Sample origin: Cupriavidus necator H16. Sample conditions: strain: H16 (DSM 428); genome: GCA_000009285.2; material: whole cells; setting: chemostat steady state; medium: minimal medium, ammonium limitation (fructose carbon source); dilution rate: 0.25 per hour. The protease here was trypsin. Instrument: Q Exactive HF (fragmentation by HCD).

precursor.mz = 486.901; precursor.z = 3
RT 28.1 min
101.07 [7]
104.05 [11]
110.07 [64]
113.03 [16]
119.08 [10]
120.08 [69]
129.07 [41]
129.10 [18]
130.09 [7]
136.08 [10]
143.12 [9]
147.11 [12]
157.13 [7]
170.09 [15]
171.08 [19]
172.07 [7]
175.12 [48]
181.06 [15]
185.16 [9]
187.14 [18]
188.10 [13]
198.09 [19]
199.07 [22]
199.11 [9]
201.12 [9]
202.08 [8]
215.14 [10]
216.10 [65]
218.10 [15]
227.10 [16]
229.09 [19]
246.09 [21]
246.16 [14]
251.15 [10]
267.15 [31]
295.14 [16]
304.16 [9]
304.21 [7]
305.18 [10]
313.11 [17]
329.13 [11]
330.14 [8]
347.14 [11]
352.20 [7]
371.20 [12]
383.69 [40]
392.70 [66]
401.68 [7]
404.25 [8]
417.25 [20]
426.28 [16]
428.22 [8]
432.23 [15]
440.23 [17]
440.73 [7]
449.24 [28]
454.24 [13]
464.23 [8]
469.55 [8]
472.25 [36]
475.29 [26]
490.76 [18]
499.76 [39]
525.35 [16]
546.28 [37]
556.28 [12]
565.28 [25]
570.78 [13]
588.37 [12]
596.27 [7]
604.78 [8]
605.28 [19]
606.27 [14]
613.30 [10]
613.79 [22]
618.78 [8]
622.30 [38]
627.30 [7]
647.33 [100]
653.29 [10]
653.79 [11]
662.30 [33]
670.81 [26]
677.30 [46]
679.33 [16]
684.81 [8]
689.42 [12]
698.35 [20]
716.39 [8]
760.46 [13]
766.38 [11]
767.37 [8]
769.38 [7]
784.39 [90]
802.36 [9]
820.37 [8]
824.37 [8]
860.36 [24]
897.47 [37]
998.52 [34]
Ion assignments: y1 at 175.12; y2 at 246.16; y3 at 432.23; y4 at 546.28; y5 at 647.33; y6 at 784.39; y6(2+) at 392.70; y7 at 897.47; y7(2+) at 449.24; y8 at 998.52; y8(2+) at 499.76; y9(2+) at 565.28; y10(2+) at 622.30; y11(2+) at 679.33; b2 at 216.10; b3 at 330.14; y6-H2O at 766.38; y6-H2O(2+) at 383.69; y7-H2O(2+) at 440.23; y8-H2O(2+) at 490.76; y9-H2O(2+) at 556.28; y10-H2O(2+) at 613.30; y10-NH3(2+) at 613.79; y11-NH3(2+) at 670.81; b2-H2O at 198.09; b2-NH3 at 199.07; b3-NH3 at 313.11; a2 at 188.10; int TL-CO at 187.14; int TL at 215.14; int NM-CO at 218.10; int NN at 229.09; int NM at 246.09; int LH at 251.15; int NMT-H2O at 329.13; int NMT at 347.14; int TLH at 352.20; imm. M at 104.05; imm. H at 110.07
Peptide call: TNNMTLHTNWAR
Posterior probability: 0.99
Competing matches: -
Formula: C61H95N21O19S; Explained intensity: 55%; Bonds covered: 11 of 11; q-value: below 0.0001; Order not fixed by the main ion series: none